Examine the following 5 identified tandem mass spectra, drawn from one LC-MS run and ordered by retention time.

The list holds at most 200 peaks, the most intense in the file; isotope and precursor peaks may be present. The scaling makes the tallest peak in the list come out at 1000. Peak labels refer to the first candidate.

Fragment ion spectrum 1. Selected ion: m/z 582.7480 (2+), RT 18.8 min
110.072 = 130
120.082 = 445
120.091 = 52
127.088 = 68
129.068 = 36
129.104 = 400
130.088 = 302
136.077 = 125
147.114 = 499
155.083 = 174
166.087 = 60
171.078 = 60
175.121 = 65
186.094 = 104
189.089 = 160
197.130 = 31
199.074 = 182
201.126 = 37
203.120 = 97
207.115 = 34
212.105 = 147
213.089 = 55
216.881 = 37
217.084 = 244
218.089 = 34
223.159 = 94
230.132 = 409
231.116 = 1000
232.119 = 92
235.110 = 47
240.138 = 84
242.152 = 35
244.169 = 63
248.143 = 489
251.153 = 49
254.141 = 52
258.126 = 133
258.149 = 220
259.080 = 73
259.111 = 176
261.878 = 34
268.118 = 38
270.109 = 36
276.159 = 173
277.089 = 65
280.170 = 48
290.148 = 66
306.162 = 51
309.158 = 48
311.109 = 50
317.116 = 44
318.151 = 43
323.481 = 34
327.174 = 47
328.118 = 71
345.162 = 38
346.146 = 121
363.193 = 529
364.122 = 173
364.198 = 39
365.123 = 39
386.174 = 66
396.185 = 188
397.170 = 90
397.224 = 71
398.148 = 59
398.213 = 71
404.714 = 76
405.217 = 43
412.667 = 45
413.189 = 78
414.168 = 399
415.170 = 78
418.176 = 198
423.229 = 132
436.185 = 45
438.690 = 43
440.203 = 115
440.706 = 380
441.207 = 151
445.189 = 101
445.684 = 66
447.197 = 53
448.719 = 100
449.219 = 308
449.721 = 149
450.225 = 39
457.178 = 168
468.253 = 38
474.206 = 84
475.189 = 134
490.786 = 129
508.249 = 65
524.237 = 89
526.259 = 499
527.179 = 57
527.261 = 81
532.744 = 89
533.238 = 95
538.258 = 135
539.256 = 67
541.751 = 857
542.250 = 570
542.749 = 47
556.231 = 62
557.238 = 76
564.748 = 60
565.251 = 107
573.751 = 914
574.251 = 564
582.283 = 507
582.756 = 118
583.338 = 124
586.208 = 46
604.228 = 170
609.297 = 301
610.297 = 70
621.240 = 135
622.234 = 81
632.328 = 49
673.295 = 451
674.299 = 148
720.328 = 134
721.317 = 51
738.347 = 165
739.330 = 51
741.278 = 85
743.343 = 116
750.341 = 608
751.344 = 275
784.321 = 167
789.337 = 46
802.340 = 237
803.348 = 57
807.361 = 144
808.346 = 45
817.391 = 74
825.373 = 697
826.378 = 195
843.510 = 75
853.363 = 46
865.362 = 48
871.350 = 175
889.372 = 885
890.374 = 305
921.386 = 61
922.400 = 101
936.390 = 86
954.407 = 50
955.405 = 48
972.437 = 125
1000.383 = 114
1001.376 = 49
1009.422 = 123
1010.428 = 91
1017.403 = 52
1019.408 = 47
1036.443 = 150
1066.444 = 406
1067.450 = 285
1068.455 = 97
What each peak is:
120.082	immonium F
129.104	y(1)-H2O
130.088	y(1)-NH3
136.077	immonium Y
147.114	y(1)
248.143	a(2)
258.126	b(2)-H2O
258.149	y(2)-H2O
259.111	b(2)-NH3
276.159	y(2)
345.162	b(3)-H2O
346.146	b(3)-NH3
363.193	y(3)
364.122	int(SEM(+15.99))
364.198	y(3) isotope
365.123	int(SEM(+15.99)) isotope
413.189	y(7)-CH4SO 2+
436.185	y(7)-H2O 2+
445.189	y(7) 2+
474.206	b(4)-H2O
475.189	b(4)-NH3
508.249	y(4)-H2O
526.259	y(4)
527.261	y(4) isotope
573.751	parent-H2O 2+
574.251	parent-H2O 2+ isotope
582.756	parent 2+
609.297	y(5)-CH4SO
610.297	y(5)-CH4SO isotope
621.240	b(5)-H2O
673.295	y(5)
674.299	y(5) isotope
784.321	y(6)-H2O
802.340	y(6)
803.348	y(6) isotope
825.373	y(7)-CH4SO
826.378	y(7)-CH4SO isotope
889.372	y(7)
890.374	y(7) isotope
972.437	y(8)-CH4SO
1000.383	b(8)-H2O
1019.408	y(8)-NH3
1036.443	y(8)
Proposed sequence: QFSEM(+15.99)YSEK (confidence 99%)
Elemental formula: C50H73N11O19S | Bonds covered: 8 of 8

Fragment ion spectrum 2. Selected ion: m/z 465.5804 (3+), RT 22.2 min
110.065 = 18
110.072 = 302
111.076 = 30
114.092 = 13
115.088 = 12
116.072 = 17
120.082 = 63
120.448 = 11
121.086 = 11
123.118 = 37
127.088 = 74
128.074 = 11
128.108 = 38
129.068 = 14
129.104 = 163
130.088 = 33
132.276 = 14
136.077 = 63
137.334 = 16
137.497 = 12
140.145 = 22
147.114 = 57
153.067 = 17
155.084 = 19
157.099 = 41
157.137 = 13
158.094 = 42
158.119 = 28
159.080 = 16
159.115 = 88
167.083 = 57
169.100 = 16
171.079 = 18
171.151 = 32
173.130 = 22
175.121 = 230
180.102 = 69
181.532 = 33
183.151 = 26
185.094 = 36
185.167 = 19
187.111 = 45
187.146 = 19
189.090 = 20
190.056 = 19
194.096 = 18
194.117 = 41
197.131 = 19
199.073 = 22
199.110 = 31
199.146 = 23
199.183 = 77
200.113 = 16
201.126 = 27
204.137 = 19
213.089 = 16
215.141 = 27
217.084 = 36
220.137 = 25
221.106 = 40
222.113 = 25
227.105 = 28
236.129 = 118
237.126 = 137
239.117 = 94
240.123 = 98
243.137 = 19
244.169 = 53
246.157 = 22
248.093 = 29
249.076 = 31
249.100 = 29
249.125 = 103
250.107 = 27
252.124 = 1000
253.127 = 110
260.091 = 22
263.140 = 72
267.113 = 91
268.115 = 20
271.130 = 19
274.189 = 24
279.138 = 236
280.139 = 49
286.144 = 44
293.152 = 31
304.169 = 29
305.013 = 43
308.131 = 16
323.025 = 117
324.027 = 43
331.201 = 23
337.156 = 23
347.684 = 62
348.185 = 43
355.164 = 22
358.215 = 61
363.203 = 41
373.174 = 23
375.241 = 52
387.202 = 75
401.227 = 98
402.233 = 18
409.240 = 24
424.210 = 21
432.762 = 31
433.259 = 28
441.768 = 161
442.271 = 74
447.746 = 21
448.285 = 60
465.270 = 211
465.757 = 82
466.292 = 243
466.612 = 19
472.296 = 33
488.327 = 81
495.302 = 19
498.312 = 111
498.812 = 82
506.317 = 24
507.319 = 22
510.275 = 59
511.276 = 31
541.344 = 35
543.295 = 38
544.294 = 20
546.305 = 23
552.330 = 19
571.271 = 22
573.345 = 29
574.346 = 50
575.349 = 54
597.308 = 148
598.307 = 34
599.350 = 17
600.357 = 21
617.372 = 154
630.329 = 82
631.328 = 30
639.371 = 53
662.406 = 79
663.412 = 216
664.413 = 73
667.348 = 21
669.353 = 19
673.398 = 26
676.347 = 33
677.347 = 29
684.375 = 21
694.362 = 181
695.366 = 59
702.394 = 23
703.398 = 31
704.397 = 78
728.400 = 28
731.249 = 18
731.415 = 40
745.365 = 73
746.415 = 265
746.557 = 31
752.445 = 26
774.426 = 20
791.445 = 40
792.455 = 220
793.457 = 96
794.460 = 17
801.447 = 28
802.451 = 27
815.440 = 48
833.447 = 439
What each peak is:
120.082	immonium F
121.086	immonium F isotope
158.094	y(1)-NH3
175.121	y(1)
347.684	y(6) 2+
348.185	y(6) 2+ isotope
363.203	y(3)
495.302	b(5)-H2O
510.275	y(4)
511.276	y(4) isotope
597.308	y(5)
598.307	y(5) isotope
676.347	y(6)-H2O
677.347	y(6)-H2O isotope
694.362	y(6)
695.366	y(6) isotope
Proposed sequence: KVPSTSTPSFSTR (confidence 90%)
Elemental formula: C60H99N17O21 | Bonds covered: 5 of 12

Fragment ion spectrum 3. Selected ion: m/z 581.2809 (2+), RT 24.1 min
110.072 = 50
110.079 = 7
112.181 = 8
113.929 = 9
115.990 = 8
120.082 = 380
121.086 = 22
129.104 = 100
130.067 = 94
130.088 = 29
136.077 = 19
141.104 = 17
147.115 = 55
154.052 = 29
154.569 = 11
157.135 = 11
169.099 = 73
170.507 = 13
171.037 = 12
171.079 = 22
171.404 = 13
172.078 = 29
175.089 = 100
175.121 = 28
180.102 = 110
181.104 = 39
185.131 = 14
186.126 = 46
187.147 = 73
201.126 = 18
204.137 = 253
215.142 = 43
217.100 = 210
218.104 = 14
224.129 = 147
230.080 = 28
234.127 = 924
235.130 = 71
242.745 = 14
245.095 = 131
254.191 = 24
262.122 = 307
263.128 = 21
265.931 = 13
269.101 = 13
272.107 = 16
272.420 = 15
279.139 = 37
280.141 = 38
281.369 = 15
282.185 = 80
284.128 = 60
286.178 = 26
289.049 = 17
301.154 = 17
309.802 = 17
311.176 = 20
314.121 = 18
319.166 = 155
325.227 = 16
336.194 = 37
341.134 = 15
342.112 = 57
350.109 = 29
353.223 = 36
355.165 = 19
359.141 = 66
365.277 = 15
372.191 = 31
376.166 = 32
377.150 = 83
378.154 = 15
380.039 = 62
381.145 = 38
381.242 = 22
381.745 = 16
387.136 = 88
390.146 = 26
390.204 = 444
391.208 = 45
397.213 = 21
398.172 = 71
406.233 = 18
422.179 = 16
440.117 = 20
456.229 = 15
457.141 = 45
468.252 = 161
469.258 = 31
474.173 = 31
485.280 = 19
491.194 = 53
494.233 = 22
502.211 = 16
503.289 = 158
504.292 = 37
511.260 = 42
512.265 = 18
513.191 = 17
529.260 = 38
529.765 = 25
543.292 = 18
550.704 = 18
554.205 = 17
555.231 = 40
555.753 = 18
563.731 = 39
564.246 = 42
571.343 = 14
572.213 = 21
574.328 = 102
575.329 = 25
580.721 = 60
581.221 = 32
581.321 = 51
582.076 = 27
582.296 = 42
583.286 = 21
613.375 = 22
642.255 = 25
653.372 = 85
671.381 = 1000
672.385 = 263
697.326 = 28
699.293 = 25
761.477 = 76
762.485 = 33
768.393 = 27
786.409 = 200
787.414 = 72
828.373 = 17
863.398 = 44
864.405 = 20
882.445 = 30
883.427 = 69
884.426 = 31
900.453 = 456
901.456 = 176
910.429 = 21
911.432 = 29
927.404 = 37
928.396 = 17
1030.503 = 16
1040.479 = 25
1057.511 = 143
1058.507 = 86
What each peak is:
120.082	immonium F
121.086	immonium F isotope
129.104	y(1)-H2O
130.088	y(1)-NH3
141.104	int(PA-CO)
147.115	y(1)
157.135	int(AI-CO)
169.099	int(PA)
185.131	int(AI)
186.126	y(2)-H2O
204.137	y(2)
230.080	int(ND)
234.127	a(2)
235.130	a(2) isotope
245.095	b(2)-NH3
262.122	b(2)
263.128	b(2) isotope
282.185	int(PAI)
284.128	int(DPA)
301.154	y(3)-H2O
319.166	y(3)
336.194	y(7) 2+
353.223	int(PAIA)
359.141	b(3)-NH3
372.191	y(4)-H2O
376.166	b(3)
377.150	int(FND)
378.154	int(FND) isotope
390.204	y(4)
391.208	y(4) isotope
397.213	int(DPAI)
398.172	int(NDPA)
468.252	int(PAIAD)
469.258	int(PAIAD) isotope
474.173	b(4)-NH3
485.280	y(5)-H2O
491.194	b(4)
503.289	y(5)
504.292	y(5) isotope
574.328	y(6)
575.329	y(6) isotope
642.255	b(6)-NH3
653.372	y(7)-H2O
671.381	y(7)
672.385	y(7) isotope
768.393	y(8)-H2O
786.409	y(8)
787.414	y(8) isotope
882.445	y(9)-H2O
883.427	y(9)-NH3
884.426	y(9)-NH3 isotope
900.453	y(9)
901.456	y(9) isotope
1030.503	y(10)-NH3
Proposed sequence: NFNDPAIADGK (confidence 99%)
Elemental formula: C50H76N14O18 | Bonds covered: 9 of 10

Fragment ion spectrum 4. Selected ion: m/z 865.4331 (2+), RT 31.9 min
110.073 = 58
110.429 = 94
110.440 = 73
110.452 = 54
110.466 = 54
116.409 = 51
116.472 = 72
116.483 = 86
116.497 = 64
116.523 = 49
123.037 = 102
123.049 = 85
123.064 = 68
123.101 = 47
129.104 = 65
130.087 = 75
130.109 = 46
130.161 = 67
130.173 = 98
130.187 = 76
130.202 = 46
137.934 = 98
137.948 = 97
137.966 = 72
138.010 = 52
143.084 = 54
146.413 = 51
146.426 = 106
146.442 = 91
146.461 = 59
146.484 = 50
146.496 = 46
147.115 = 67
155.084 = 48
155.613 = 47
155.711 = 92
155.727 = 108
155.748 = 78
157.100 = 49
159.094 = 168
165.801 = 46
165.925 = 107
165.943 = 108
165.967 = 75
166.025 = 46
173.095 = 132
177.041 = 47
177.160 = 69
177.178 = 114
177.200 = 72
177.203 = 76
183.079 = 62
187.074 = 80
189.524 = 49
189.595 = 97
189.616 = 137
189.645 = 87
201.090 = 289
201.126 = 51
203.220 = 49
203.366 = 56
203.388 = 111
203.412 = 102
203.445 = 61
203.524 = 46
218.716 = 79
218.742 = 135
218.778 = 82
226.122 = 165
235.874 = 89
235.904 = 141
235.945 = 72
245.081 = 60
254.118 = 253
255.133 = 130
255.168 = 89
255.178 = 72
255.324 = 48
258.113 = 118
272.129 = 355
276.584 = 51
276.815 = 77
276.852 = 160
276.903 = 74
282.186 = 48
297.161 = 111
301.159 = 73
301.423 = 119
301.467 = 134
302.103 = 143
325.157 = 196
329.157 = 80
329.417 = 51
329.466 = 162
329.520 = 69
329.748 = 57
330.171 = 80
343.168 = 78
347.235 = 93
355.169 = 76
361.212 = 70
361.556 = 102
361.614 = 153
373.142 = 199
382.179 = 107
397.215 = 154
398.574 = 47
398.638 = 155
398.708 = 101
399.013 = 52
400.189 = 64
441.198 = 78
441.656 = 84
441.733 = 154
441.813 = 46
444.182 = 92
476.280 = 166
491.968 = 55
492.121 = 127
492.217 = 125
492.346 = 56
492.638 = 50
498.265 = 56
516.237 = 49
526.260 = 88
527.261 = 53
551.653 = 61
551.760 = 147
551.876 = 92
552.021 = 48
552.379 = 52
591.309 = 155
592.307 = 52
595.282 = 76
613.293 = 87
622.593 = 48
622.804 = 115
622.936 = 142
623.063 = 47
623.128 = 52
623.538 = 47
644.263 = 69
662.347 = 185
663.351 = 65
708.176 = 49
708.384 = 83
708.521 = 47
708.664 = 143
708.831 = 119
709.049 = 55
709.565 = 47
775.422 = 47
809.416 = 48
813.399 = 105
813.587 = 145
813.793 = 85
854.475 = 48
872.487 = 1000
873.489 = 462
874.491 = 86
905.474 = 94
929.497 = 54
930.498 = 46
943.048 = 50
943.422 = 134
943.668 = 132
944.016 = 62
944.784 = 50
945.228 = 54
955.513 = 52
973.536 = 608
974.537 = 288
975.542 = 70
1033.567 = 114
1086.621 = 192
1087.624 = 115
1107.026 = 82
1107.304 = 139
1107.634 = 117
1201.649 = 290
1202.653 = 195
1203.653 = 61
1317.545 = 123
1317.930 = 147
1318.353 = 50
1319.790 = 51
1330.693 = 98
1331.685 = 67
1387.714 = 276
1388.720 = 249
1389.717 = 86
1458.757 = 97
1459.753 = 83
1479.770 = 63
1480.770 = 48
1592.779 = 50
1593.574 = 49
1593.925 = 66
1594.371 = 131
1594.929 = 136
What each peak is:
129.104	y(1)-H2O
130.087	y(1)-NH3
147.115	y(1)
173.095	a(2)
183.079	b(2)-H2O
201.090	b(2)
254.118	b(3)-H2O
258.113	int(AGE)
272.129	b(3)
282.186	int(PLA)
302.103	int(GED)
325.157	b(4)-H2O
330.171	int(DIT)
343.168	b(4)
347.235	y(3)
373.142	int(AGED)
382.179	b(5)-H2O
397.215	int(PLAD)
400.189	b(5)
476.280	y(4)
526.260	int(PLADE)
527.261	int(PLADE) isotope
591.309	y(5)
592.307	y(5) isotope
613.293	int(PLADES)
644.263	b(7)
662.347	y(6)
663.351	y(6) isotope
854.475	y(8)-H2O
872.487	y(8)
873.489	y(8) isotope
874.491	y(8) 2nd isotope
973.536	y(9)
974.537	y(9) isotope
975.542	y(9) 2nd isotope
1086.621	y(10)
1087.624	y(10) isotope
1201.649	y(11)
1202.653	y(11) isotope
1203.653	y(11) 2nd isotope
1330.693	y(12)
1331.685	y(12) isotope
1387.714	y(13)
1388.720	y(13) isotope
1389.717	y(13) 2nd isotope
1458.757	y(14)
1459.753	y(14) isotope
Proposed sequence: EAAAGEDITPLADESIK (confidence 90%)
Elemental formula: C73H120N18O30 | Bonds covered: 13 of 16

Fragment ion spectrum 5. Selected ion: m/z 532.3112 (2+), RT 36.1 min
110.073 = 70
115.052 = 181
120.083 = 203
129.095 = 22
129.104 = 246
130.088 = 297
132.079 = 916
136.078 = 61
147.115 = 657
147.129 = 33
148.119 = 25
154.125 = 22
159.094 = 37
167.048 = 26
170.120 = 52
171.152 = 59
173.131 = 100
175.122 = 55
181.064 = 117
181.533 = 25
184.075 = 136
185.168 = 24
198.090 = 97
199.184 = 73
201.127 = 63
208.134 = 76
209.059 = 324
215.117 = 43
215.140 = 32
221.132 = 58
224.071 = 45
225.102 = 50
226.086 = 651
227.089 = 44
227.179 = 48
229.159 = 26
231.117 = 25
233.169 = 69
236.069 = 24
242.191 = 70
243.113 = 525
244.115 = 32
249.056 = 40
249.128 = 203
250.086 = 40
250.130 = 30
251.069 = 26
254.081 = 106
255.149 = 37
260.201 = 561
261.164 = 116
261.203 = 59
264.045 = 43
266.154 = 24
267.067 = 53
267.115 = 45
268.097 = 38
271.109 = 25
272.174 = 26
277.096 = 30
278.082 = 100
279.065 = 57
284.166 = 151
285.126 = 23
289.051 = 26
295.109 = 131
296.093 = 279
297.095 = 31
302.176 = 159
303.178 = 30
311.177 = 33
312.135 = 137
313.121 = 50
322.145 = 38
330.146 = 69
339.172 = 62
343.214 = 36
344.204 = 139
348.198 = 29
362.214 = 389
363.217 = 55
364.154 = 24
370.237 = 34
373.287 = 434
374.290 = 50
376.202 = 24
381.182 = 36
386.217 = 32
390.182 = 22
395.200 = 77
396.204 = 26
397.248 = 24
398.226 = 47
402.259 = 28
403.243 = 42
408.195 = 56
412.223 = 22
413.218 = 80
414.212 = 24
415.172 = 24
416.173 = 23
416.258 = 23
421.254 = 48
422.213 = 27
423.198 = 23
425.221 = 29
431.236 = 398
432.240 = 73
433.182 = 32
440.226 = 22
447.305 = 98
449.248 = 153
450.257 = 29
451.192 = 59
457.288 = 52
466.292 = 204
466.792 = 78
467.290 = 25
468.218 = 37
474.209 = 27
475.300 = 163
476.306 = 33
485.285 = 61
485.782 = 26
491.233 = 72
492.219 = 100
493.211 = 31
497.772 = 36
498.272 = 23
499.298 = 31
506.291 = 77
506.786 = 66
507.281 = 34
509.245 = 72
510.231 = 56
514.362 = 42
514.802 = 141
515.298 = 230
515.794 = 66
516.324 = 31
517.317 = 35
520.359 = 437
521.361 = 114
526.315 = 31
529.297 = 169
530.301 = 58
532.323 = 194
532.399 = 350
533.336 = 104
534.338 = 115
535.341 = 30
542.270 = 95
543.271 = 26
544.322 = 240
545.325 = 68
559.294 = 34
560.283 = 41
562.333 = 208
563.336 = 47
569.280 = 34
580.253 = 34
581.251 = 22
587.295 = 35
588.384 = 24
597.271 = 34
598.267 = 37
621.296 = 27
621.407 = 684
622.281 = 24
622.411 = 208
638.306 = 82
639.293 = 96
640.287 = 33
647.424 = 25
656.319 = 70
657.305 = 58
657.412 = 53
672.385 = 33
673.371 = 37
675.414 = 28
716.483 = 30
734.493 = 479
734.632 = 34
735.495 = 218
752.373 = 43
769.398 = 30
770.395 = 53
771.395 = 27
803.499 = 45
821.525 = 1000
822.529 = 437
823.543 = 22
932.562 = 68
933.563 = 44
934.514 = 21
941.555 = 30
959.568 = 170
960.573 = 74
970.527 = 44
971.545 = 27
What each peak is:
120.083	immonium F
129.104	y(1)-H2O
130.088	y(1)-NH3
147.115	y(1)
148.119	y(1) isotope
173.131	int(SL-CO)
199.184	int(LI-CO)
201.127	int(SL)
215.117	a(2)
221.132	int(TF-CO)
225.102	b(2)-H2O
226.086	b(2)-NH3
227.089	b(2)-NH3 isotope
227.179	int(LI)
231.117	int(TF-H2O)
233.169	int(FL-CO)
242.191	y(2)-H2O
243.113	b(2)
244.115	b(2) isotope
249.128	int(TF)
250.130	int(TF) isotope
260.201	y(2)
261.164	int(FL)
261.203	y(2) isotope
284.166	int(SLT-H2O)
302.176	int(SLT)
303.178	int(SLT) isotope
312.135	b(3)-H2O
313.121	b(3)-NH3
330.146	b(3)
344.204	int(LTF-H2O)
362.214	int(LTF)
363.217	int(LTF) isotope
373.287	y(3)
374.290	y(3) isotope
402.259	y(7)-H2O 2+
425.221	b(4)-H2O
449.248	int(SLTF)
466.292	y(8)-H2O 2+
466.792	y(8)-H2O 2+ isotope
467.290	y(8)-H2O 2+ 2nd isotope
475.300	y(8) 2+
520.359	y(4)
521.361	y(4) isotope
532.323	parent 2+
621.407	y(5)
622.411	y(5) isotope
716.483	y(6)-H2O
734.493	y(6)
735.495	y(6) isotope
821.525	y(7)
822.529	y(7) isotope
932.562	y(8)-NH3
933.563	y(8)-NH3 isotope
Proposed sequence: NQSLTFLIK (confidence 99%)
Elemental formula: C49H82N12O14 | Bonds covered: 8 of 8

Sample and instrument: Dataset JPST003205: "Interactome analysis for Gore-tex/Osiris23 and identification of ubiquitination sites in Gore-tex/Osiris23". The biological source of the sample is Drosophila melanogaster. Cleaved with trypsin.